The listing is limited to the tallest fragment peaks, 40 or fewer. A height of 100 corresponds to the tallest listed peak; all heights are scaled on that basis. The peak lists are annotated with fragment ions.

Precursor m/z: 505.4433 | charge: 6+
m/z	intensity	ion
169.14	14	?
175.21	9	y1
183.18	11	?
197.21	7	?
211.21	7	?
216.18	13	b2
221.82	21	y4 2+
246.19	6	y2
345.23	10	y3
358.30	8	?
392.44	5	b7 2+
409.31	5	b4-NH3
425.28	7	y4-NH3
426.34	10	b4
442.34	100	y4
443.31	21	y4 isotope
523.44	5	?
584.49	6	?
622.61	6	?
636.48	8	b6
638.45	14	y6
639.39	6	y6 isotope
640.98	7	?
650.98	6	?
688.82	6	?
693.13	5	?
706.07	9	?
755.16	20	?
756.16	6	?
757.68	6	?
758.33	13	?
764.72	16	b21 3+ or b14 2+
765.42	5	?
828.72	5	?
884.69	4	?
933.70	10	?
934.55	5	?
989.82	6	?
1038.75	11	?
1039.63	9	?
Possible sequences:
#1 SKPIPIM(+15.99)PAS(+79.97)PQKGHAVNLLDVPVPVAR, 98%
Modifications: oxidation on M7 and phosphorylation on S10; Formula: C133H224N37O39PS; Calculated mass: 3026.6140 Da; Precursor mass error: +0.7 ppm; Protein: Dynamin-1-like protein (DNM1L, O00429); Organism: Homo sapiens; Observed mass: 3026.616 Da; Order not fixed by the main ion series: S1-K2, P3-I4, P5-I6, P8-V22, P23-V24

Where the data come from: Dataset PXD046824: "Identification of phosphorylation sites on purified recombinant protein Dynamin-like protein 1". Taxon: Homo sapiens. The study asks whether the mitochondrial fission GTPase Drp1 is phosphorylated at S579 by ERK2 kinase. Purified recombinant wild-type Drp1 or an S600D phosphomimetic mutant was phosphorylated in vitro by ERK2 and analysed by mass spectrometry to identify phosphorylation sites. SDS-PAGE gel bands reduced (TCEP), alkylated (iodoacetamide), in-gel trypsin digested; nanoAcquity UPLC on CSH C18, 60 min gradient; Orbitrap Fusion top-speed DDA, Orbitrap MS1 at 240,000, HCD with ion trap MS/MS. Experimental condition: material: purified recombinant Drp1 protein; extract: in-gel trypsin digest. Acquisition instrument: Orbitrap Fusion. Fragment tolerance: 0.5 m/z.